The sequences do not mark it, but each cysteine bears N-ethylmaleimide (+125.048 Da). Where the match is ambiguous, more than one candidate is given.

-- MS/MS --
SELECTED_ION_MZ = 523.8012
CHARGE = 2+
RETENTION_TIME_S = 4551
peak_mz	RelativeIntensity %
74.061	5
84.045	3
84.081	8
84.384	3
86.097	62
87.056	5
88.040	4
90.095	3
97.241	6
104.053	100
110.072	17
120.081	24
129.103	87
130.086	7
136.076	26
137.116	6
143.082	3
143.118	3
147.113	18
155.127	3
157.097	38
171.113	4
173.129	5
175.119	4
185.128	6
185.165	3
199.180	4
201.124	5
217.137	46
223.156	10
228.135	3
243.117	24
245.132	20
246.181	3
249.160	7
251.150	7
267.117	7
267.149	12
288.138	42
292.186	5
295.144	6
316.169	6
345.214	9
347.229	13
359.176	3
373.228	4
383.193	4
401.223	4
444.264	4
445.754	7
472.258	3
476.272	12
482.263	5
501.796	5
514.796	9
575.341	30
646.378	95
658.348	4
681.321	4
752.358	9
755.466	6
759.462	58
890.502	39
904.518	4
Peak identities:
104.053 → imm. M
646.378 → y6
129.103 → a2
86.097 → imm. L/I
759.462 → y7
217.137 → internal ML-CO
288.138 → b3
890.502 → y8
157.097 → b2
575.341 → y5
245.132 → internal ML
147.113 → y1
347.229 → y3
476.272 → y4
514.796 → precursor-H2O²⁺
84.081 → imm. K-NH3
445.754 → y8²⁺
130.086 → y1-NH3
316.169 → internal MLA
185.128 → internal LA
74.061 → imm. T
173.129 → internal TV-CO
201.124 → internal TV
401.223 → b4
171.113 → internal AV
444.264 → a5
373.228 → a4
472.258 → b5
246.181 → y2
143.118 → internal AV-CO
84.045 → imm. E-H2O
Proposed sequence: GVMLAVETVK [high, 99%]
Mods: none
Theoretical neutral mass: 1045.5842 Da
Intensity explained: 75%
Bonds covered: 8 of 9
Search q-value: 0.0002
Protein: Heat shock protein 60A (Hsp60A, O02649)
Position in protein: 139-148
Species: Drosophila melanogaster
Neutral mass: 1045.588 Da
Residues whose order the peaks leave open: G1-V2

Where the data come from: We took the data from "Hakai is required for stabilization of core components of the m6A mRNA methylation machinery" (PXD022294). Derived from Drosophila melanogaster. Recorded for this sample: strain: S2R+; material: cells; silac mix: Hakai knockdown (heavy) vs lacZ control knockdown (light), forward. Peptides were generated by digestion with trypsin. Instrument used: Q Exactive Plus. Fragmentation used: HCD.